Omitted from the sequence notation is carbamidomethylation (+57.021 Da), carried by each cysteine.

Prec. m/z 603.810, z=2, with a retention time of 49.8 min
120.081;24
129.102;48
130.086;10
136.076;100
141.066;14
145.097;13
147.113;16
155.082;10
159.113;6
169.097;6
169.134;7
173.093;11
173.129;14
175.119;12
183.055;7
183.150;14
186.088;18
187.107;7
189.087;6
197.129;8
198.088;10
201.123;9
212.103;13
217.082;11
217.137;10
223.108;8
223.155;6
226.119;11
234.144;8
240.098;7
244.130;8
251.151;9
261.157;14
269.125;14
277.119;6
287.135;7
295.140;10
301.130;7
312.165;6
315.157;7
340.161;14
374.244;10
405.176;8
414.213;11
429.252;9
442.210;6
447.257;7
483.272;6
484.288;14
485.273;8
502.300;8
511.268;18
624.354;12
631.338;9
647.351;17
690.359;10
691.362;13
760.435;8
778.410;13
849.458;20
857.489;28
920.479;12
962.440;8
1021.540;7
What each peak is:
147.113 y1 +K
261.157 y2 +N
374.244 y3 +L
502.300 y4 +Q
631.338 y5 +E
778.410 y6 +F
849.458 y7 +A
920.479 y8 +A
1021.540 y9 +T
511.268 y9^2
186.088 b3 +GGA
287.135 b4 +T
129.102 y1-H2O
130.086 y1-NH3
244.130 y2-NH3
484.288 y4-H2O
485.273 y4-NH3
269.125 b4-H2O
340.161 b5-H2O
405.176 int FEQ
120.081 imm(F)
Candidates, best first:
1. GGATAAFEQLNK (prob. 0.99)
PTMs: none
Share of listed intensity explained: 37%
Cleavages seen: 9 of 11
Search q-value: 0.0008

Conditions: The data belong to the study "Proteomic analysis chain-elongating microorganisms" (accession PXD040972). Recorded for this sample: organism: Clostridium kluyveri-dominated enrichment culture; material: cell pellet; medium: mineral medium. Digestion was done with trypsin. These are HCD spectra acquired on Q Exactive.